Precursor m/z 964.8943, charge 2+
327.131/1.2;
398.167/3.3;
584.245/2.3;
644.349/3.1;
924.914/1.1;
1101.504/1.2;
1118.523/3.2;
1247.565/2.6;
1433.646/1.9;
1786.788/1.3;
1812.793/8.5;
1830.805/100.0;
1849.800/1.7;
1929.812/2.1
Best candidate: [-17.0265]-QNTAWEFEES[+79.9663]PRSER
How sure: fairly high, 85%
Calculated mass: 1927.7738 Da; Bond coverage: 4 of 14; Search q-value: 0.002; Protein: Trinucleotide repeat-containing gene 6C protein (TNRC6C, Q9HCJ0); Position in protein: 666-680; Organism: Homo sapiens; Measured neutral mass: 1927.774 Da; Order taken from the database: Q1-T3, E6-S10, P11-R15
Peak assignments:
327.131/1.2 b3+;
398.167/3.3 b4+;
584.245/2.3 b5+;
644.349/3.1 y5+;
924.914/1.1 none;
1101.504/1.2 none;
1118.523/3.2 y9-H3PO4+;
1247.565/2.6 y10-H3PO4+;
1433.646/1.9 y11-H3PO4+;
1786.788/1.3 none;
1812.793/8.5 none;
1830.805/100.0 none;
1849.800/1.7 none;
1929.812/2.1 none

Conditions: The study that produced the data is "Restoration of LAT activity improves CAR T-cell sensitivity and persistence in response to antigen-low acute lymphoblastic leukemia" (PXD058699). Organism(s): Homo sapiens. Digestion protease: trypsin. The mass spectrometer was Q Exactive HF-X. Processing: isotope clusters collapsed and converted to charge 1; other peaks left as measured.